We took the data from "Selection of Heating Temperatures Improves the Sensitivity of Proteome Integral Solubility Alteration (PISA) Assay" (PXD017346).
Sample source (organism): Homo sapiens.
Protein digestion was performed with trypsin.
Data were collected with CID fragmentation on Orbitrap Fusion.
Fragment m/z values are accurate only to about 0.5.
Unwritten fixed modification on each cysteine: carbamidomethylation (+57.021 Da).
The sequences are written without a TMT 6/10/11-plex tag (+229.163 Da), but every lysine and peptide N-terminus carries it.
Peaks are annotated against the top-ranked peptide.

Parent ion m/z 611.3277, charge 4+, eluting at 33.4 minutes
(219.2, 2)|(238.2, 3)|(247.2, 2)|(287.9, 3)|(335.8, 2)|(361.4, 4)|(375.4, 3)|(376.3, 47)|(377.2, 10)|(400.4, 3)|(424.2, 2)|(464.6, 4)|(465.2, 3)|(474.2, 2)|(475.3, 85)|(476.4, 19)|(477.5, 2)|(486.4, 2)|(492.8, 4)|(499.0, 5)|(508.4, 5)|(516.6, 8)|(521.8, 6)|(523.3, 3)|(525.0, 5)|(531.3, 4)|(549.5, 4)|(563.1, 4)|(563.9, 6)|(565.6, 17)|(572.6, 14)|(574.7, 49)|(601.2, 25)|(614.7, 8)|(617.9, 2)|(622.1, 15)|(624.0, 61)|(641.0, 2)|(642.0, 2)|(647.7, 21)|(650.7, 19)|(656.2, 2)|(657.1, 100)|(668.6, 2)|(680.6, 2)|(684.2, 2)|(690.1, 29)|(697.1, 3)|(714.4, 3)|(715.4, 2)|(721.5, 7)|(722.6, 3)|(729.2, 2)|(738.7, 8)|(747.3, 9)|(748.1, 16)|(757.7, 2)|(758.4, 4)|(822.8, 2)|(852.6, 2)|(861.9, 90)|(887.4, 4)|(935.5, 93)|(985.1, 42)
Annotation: -
First choice: none found